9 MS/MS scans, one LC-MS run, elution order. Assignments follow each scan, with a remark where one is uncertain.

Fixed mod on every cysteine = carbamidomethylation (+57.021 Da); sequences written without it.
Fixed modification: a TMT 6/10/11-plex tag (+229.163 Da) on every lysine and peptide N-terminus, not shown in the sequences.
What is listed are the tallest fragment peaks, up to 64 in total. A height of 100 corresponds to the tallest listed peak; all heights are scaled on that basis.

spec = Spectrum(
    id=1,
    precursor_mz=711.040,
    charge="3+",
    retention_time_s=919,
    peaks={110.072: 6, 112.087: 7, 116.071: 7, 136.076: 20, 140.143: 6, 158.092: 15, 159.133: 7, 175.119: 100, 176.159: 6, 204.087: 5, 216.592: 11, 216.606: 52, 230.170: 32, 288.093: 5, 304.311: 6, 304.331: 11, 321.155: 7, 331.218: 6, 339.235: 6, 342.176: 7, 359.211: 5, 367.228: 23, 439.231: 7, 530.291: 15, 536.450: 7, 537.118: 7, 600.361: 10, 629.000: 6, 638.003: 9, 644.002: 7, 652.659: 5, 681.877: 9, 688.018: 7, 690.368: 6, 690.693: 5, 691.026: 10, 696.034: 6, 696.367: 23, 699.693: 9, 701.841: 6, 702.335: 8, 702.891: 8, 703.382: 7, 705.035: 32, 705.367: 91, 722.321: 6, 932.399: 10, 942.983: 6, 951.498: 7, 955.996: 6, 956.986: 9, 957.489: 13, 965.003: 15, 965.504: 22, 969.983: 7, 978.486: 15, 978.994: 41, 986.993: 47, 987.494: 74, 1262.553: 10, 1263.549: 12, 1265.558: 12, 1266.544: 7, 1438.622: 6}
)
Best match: no confident match

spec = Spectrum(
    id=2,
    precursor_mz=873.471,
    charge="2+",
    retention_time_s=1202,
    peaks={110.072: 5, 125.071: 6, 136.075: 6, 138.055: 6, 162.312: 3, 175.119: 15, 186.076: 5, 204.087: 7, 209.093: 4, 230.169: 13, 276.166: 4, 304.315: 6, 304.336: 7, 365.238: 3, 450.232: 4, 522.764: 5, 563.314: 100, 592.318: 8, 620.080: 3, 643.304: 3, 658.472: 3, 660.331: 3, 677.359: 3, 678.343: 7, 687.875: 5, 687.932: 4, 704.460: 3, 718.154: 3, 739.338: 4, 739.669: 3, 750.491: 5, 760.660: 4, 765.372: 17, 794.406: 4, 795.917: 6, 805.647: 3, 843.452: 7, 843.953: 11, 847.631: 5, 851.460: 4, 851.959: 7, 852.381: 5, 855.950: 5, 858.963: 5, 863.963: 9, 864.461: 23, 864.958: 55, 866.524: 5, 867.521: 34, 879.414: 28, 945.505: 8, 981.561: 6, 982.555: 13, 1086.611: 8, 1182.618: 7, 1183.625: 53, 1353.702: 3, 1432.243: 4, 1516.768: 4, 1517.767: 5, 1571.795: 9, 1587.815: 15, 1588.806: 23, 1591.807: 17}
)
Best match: YKN(deam)NSDISSTR selected as M+2 0.80; YKNN(deam)SDISSTR selected as M+2 0.05; something else 0.15
Matched peaks for the leading candidate: 136.075: immonium Y, 175.119: y_1, 230.169: intact tag, 276.166: y_2, 365.238: a_1, 450.232: y_4, 563.314: y_5, 660.331: y_6-H2O, 678.343: y_6, 750.491: b_2, 765.372: y_7, 879.414: y_8

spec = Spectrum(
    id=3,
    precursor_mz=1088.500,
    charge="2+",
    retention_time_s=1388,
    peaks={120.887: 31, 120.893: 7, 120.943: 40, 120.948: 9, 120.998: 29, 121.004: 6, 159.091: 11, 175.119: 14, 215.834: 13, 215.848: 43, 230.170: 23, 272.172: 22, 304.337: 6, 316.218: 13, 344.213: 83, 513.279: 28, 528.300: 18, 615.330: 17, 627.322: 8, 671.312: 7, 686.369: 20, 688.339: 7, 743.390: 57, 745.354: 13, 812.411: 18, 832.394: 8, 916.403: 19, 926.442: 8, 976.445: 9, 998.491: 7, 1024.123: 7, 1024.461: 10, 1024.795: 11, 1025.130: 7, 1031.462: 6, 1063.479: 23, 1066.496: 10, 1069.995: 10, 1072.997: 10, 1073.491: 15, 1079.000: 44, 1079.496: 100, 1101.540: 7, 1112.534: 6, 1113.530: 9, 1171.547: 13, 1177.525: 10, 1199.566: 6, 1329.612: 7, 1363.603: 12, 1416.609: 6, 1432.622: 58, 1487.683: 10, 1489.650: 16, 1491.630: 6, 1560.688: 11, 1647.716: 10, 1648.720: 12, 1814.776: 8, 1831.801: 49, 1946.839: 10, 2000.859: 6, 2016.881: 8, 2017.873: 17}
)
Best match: no peptide assigned

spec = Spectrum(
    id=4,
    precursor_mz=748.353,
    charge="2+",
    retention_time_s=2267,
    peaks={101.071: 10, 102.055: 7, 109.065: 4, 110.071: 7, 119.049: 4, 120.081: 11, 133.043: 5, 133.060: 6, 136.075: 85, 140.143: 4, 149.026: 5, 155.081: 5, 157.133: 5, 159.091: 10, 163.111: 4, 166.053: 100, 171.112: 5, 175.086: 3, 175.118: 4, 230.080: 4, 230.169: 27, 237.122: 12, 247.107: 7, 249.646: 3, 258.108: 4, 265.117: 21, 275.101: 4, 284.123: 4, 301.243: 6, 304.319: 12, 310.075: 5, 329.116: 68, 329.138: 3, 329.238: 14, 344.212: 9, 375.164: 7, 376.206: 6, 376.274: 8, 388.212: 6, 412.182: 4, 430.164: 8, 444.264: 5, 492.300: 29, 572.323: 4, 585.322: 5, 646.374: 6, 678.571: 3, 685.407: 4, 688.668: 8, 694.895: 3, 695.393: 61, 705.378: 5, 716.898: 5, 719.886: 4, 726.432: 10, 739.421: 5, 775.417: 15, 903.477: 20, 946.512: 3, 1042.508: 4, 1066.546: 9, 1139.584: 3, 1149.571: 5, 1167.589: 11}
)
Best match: VYPGEQYTYM(ox) 0.99
Matched peaks: 101.071: immonium Q, 102.055: immonium E, 136.075: immonium Y, 155.081: int PG, 166.053: y_1, 230.169: intact tag, 258.108: int EQ, 265.117: y_2-CH4SO, 284.123: int PGE, 301.243: a_1, 329.116: y_2, 329.238: b_1, 412.182: int PGEQ, 430.164: y_3, 492.300: b_2, 646.374: b_4, 775.417: b_5, 903.477: b_6, 1066.546: b_7, 1139.584: a_8, 1149.571: b_8-H2O, 1167.589: b_8

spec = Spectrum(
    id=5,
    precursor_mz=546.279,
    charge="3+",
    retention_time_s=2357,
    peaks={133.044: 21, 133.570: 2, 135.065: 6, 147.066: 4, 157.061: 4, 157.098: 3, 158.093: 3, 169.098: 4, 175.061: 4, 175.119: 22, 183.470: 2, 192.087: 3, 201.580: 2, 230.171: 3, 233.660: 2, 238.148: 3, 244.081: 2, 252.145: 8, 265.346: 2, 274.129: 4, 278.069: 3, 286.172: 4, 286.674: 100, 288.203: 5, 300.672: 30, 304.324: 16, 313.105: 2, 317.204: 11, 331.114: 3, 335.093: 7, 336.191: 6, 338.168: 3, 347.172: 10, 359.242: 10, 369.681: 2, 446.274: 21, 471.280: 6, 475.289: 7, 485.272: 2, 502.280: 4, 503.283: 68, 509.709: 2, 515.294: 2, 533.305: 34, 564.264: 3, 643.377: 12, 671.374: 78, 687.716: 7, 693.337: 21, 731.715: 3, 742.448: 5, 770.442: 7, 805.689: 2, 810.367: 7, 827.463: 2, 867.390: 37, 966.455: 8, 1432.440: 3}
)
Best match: SWPAVGN(deam)CSSALR selected as M+2 0.85; something else 0.15
Matched peaks: 133.044: immonium C(cam), 157.098: int VG, 158.093: y_1-NH3, 169.098: int PA, 175.119: y_1, 230.171: intact tag, 288.203: y_2, 317.204: b_1, 338.168: y_6-H2O++, 347.172: y_6++, 359.242: y_3, 446.274: y_4, 475.289: a_2, 485.272: b_2-H2O, 503.283: b_2, 515.294: y_5-H2O, 533.305: y_5, 643.377: a_4, 671.374: b_4, 693.337: y_6, 742.448: a_5, 770.442: b_5, 827.463: b_6

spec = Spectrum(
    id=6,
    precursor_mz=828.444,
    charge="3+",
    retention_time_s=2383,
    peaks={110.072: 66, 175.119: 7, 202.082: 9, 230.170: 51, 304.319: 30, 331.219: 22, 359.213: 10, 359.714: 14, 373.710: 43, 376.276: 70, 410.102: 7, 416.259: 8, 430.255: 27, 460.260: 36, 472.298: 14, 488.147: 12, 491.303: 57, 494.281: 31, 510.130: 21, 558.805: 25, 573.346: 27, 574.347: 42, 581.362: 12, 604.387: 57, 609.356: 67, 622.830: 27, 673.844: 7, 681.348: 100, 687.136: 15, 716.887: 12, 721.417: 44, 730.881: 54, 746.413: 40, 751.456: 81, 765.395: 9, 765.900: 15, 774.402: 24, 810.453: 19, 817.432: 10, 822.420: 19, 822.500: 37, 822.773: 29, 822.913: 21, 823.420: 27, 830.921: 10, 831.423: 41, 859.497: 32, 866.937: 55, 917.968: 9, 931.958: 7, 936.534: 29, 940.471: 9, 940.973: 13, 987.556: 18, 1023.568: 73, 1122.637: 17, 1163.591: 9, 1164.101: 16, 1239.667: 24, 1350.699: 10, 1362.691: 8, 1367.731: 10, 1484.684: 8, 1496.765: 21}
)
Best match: ELHHLQEQN(deam)VSNAFLDK selected as M+2 0.80; ELHHLQEQNVSNAFLDK selected as M+3 0.10
The 1 Da shift has two readings: isotope or deamidation.
Matched peaks for the leading candidate: 110.072: immonium H, 202.082: int SN, 230.170: intact tag, 331.219: a_1, 359.213: b_1, 373.710: b_4++, 376.276: y_1, 430.255: b_5++, 460.260: y_6-NH3++, 472.298: b_2, 491.303: y_2, 494.281: b_6++, 558.805: b_7++, 581.362: a_3, 604.387: y_3, 609.356: b_3, 622.830: b_8++, 746.413: b_4, 751.456: y_4, 822.500: y_5, 859.497: b_5, 936.534: y_6, 987.556: b_6, 1023.568: y_7, 1122.637: y_8

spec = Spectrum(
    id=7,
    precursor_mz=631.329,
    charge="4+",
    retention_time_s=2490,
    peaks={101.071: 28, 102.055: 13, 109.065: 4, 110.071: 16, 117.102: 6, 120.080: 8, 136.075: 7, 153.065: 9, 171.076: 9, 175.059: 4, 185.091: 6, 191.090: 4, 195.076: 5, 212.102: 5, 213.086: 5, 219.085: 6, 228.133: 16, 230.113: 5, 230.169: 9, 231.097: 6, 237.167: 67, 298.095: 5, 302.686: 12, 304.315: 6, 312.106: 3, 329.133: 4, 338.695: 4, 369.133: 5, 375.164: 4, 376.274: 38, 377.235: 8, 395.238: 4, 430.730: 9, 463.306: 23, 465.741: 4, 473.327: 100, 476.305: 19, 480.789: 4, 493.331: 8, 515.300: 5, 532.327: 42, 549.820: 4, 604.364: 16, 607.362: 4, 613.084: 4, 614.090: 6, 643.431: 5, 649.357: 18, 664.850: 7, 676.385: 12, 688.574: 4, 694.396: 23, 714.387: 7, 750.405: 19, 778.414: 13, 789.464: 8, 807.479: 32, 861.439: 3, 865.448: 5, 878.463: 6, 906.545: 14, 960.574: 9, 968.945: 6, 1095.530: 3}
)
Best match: FVQGN(deam)STEVACHPGYGLPK selected as M+2 0.85; FVQGNSTEVACHPGYGLPK selected as M+3 0.05
The 1 Da shift has two readings: isotope or deamidation.
Matched peaks for the leading candidate: 101.071: immonium Q, 102.055: immonium E, 110.071: immonium H, 120.080: immonium F, 136.075: immonium Y, 213.086: int TE-H2O, 228.133: int VQ, 230.169: intact tag, 231.097: int TE, 237.167: y_2++, 298.095: int CH, 369.133: int ACH, 375.164: int PGYG, 376.274: y_1, 377.235: b_1, 395.238: y_5-NH3++, 473.327: y_2, 476.305: b_2, 480.789: y_7++, 604.364: b_3, 643.431: y_4, 664.850: y_10++, 714.387: y_11++, 789.464: y_5-NH3, 960.574: y_7

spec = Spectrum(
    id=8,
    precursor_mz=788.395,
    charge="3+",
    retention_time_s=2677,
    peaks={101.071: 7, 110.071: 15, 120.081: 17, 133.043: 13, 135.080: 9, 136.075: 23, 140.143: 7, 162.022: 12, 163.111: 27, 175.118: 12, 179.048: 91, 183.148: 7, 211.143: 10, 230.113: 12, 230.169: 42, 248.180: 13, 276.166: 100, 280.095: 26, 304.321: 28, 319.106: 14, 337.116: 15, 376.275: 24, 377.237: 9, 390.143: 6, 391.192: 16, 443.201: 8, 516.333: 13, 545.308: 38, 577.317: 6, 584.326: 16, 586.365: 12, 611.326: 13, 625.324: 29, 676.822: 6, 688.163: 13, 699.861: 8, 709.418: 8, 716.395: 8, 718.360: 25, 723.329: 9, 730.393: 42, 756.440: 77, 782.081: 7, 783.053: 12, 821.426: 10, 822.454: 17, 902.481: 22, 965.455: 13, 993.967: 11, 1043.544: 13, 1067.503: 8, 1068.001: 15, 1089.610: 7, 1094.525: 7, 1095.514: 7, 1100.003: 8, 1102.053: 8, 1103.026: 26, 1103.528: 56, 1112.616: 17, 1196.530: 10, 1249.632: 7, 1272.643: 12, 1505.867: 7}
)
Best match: FGCEIENN(deam)RSSGAFWK selected as M+2 0.40; FGCEIEN(deam)NRSSGAFWK selected as M+2 0.05; something else 0.55
Matched peaks for the leading candidate: 120.081: immonium F, 133.043: immonium C(cam), 230.169: intact tag, 376.275: y_1, 377.237: b_1, 584.326: y_8++, 709.418: y_3, 723.329: b_4, 965.455: b_6

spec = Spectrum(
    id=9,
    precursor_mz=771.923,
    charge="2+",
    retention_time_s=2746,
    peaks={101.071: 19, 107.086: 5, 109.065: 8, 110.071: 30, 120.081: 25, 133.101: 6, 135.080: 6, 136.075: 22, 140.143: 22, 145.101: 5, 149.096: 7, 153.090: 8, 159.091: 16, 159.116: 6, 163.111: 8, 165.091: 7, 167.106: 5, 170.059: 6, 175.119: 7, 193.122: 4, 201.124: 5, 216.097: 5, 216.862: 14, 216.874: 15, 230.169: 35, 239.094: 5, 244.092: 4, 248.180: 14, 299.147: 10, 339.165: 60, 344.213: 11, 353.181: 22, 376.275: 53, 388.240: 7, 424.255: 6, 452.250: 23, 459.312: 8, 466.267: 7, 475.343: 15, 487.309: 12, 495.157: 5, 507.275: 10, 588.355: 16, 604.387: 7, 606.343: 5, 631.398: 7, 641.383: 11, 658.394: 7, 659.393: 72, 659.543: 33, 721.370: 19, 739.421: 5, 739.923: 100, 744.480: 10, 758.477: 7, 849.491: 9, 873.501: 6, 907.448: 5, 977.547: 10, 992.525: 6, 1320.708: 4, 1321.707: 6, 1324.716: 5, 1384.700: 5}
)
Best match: NYVDWIM(ox)K 0.80; something else 0.20
Matched peaks: 136.075: immonium Y, 159.091: immonium W, 230.169: intact tag, 344.213: b_1, 376.275: y_1, 459.312: y_2-CH4SO, 507.275: b_2, 606.343: b_3, 721.370: b_4, 739.923: prec-CH4SO++, 758.477: y_4-CH4SO, 873.501: y_5-CH4SO, 907.448: b_5

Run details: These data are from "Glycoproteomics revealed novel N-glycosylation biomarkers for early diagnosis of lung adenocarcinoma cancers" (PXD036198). Species sampled: Homo sapiens. Plasma digested with trypsin, TMT 10plex labelled, high-pH fractionated, HILIC N-glycopeptide enrichment, PNGase F deglycosylation, C18 desalting; nanoLC-MS/MS on Q Exactive HF-X, data-dependent HCD top 20. Experimental condition: material: blood plasma; extract: HILIC-enriched N-glycopeptides, deglycosylated with PNGase F; mixed groups: stage I lung adenocarcinoma and healthy controls. Proteolytic enzyme: trypsin. How were the ions fragmented? By HCD.